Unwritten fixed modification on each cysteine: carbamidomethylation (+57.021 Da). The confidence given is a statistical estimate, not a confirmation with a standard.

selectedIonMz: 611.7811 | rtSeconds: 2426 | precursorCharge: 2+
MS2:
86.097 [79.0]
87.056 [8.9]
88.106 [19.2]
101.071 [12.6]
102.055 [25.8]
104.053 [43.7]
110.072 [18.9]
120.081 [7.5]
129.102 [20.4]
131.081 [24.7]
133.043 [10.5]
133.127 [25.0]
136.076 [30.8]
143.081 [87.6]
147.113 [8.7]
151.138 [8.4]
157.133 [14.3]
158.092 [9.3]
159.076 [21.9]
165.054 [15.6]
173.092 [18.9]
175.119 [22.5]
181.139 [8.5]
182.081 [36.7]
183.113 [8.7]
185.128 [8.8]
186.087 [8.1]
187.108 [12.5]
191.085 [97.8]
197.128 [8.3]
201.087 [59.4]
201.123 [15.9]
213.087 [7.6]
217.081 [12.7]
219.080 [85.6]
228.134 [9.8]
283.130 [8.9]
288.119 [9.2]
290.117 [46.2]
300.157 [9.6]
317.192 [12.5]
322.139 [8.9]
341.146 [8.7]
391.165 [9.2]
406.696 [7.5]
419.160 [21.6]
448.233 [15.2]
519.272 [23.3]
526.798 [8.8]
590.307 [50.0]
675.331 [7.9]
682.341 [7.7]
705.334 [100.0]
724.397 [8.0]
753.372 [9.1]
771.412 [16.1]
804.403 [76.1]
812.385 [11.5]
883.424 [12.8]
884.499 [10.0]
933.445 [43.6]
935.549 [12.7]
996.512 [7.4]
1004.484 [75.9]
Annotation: y1 at 175.119, y3 at 317.192, y4 at 448.233, y5 at 519.272, y6 at 590.307, y7 at 705.334, y8 at 804.403, y9 at 933.445, y10 at 1004.484, b2 at 219.080, b3 at 290.117, b4 at 419.160, y1-NH3 at 158.092, a2 at 191.085, a4 at 391.165, int(AA) at 143.081, int(AE-CO) at 173.092, int(AE) at 201.087, int(AEV) at 300.157, imm E at 102.055, imm M at 104.053
Best hit: SMAEVDAAMAAR (confident)
Calculated monoisotopic mass: 1221.5482 Da
Mass error: -0.4 ppm
Bonds covered: 9 of 11
Protein's organism: Homo sapiens
Residues whose order the peaks leave open: S1-M2

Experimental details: This one is from Homo sapiens. Fragmentation = HCD.